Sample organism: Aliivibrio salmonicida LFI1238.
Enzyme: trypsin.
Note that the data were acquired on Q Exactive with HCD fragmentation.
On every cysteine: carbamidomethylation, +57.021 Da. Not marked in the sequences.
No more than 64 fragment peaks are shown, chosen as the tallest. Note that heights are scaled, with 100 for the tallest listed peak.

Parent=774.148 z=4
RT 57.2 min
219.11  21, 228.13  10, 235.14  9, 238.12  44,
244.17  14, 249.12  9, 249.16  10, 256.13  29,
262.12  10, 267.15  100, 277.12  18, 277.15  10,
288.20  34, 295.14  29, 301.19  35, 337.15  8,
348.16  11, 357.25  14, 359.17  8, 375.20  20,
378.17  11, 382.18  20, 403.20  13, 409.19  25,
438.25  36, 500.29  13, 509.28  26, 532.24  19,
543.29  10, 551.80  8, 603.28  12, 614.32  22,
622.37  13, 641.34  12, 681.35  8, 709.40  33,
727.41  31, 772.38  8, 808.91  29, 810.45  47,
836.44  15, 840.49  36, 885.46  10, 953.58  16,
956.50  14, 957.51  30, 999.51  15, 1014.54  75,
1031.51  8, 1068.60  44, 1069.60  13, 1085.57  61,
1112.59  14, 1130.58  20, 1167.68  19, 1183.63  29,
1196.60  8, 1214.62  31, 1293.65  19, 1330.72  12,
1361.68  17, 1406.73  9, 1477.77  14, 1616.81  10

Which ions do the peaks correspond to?
| m/z | ion |
|---|---|
| 244.17 | y_2 |
| 301.19 | y_3 |
| 438.25 | y_4 |
| 509.28 | y_5 |
| 622.37 | y_6 |
| 709.40 | y_7 |
| 810.45 | y_8 |
| 957.51 | y_9 |
| 1014.54 | y_10 |
| 1085.57 | y_11 |
| 543.29 | y_11²⁺ |
| 1214.62 | y_12 |
| 1361.68 | y_13 |
| 681.35 | y_13²⁺ |
| 1616.81 | y_16 |
| 808.91 | y_16²⁺ |
| 295.14 | b_2 |
| 409.19 | b_3 |
| 1031.51 | b_9 |
| 1130.58 | b_10 |
| 1293.65 | b_11 |
| 1406.73 | b_12 |
| 1477.77 | b_13 |
| 1196.60 | y_12-H2O |
| 267.15 | a_2 |
| 228.13 | int. NL |
| 238.12 | int. APS-H2O |
| 249.12 | int. FT |
| 249.16 | int. YL-CO |
| 256.13 | int. APS |
| 262.12 | int. FN |
| 277.12 | int. FE |
| 277.15 | int. YL |
| 348.16 | int. AFE |
| 359.17 | int. NLM |
| 375.20 | int. FNL |
| 403.20 | int. PSAF |
| 532.24 | int. PSAFE |
| 603.28 | int. PSAFEA |

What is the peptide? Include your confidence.
FFNLMLAHGVYLAPSAFEAGFTSLAHGPK
Conf.: near certain
Close rivals: none in contention
Likely interfering peptide: FAYVDILLNPDIR (2+), giving b_2 219.11, y_2 288.20, b_3 382.18, y_4 500.29, y_5 614.32, y_6 727.41, y_7 840.49, y_8 953.58, y_9 1068.60, y_10 1167.68